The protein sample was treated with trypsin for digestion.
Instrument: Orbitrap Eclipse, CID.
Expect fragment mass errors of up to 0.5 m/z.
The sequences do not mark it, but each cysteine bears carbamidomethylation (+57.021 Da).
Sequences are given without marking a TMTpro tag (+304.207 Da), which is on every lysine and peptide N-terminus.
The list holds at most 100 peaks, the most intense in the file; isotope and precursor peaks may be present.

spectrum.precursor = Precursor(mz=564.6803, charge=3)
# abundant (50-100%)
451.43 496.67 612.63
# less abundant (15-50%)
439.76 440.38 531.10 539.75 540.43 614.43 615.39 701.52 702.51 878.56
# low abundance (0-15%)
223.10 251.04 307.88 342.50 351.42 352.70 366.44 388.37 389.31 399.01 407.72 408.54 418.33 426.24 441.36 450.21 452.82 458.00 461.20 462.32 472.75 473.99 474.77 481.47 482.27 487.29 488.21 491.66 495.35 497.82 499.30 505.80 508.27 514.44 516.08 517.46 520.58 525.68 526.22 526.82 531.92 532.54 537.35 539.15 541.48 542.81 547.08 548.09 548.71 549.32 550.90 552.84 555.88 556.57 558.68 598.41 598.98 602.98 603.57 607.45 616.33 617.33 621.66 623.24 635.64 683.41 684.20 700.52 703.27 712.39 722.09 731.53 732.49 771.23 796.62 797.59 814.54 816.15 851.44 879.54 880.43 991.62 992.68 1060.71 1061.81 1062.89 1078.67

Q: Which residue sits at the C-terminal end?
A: K, lysine.

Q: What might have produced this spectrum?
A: LVVDFLSYK
Estimated probability: 99%

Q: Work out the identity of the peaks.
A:
307.88	y2++
351.42	y3++
407.72	y4++
418.33	b1
439.76	b5++
451.43	y1
472.75	y5-NH3++ or y5-H2O++
496.67	b6++
531.10	b7-H2O++
539.75	b7++
612.63	b8-H2O++
614.43	y2
615.39	y2 isotope
621.66	b8++
683.41	y3-H2O
701.52	y3
702.51	y3 isotope
731.53	b4
732.49	b4 isotope
796.62	y4-H2O
797.59	y4-H2O isotope
878.56	b5
879.54	b5 isotope
991.62	b6
992.68	b6 isotope
1060.71	b7-H2O

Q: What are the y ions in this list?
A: y1, y2, y3 and y4.

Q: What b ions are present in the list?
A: b1, b4, b5, b6, b7 and b8.